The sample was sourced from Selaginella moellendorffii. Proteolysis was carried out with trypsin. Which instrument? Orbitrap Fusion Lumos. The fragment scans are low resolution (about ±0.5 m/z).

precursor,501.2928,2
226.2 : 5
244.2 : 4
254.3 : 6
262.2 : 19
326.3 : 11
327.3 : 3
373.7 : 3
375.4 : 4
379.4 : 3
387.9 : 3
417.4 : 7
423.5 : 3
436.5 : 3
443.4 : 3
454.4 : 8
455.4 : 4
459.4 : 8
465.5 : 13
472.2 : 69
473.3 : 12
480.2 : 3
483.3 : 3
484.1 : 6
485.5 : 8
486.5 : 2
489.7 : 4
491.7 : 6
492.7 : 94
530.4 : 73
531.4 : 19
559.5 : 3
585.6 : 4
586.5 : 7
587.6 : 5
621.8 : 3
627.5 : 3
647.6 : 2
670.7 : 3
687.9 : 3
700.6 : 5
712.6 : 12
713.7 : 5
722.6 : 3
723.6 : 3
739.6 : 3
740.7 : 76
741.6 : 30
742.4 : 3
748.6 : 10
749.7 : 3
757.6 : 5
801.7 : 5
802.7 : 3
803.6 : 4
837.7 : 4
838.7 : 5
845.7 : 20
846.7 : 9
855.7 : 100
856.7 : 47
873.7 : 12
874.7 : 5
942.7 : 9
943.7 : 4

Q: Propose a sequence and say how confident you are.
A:
  RPYIPLDK: 99%

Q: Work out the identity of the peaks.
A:
mz,ion
226.2,a2
254.3,b2
262.2,y2
375.4,y3
417.4,b3
454.4,y4-H2O
472.2,y4
473.3,y4 iso1
492.7,parent-H2O^2
530.4,b4
531.4,b4 iso1
585.6,y5
627.5,b5
712.6,a6
722.6,b6-H2O
740.7,b6
741.6,b6 iso1
748.6,y6
749.7,y6 iso1
837.7,b7-H2O
845.7,y7
846.7,y7 iso1
855.7,b7
856.7,b7 iso1

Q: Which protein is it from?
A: F-ATPase gamma subunit (SELMODRAFT_73428, D8QQG6), residues 179 to 186 (not unique: other genes encoding it, 1).

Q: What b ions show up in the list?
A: b2, b3, b4, b5, b6 and b7.

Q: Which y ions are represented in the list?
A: y2, y3, y4, y5, y6 and y7.

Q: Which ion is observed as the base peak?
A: The peak at m/z 855.7 is assigned to b7, which represents the first 7 residues (RPYIPLD), charge 1+.